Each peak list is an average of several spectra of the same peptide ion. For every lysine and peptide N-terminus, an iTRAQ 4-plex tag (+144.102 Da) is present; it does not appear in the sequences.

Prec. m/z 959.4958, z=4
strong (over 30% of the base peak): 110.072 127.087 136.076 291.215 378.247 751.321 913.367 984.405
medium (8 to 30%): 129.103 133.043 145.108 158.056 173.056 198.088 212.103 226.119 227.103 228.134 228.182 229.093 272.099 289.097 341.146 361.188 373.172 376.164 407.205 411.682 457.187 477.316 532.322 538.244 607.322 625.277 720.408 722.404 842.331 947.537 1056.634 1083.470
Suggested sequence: LGYELLNAINNLNNDMDYIPENTPILFAHSK (toss-up, 60%); something else (toss-up, 40%)
Ions assigned: immonium H 110.07, immonium Y 136.08, tag ion 145.11, y1 291.22, int. PEN 341.15, y2 378.25, b4 607.32, b5 720.41, b7 947.54, y8 1056.63

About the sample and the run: The sample was obtained from Plasmodium falciparum. Fragmentation type: HCD.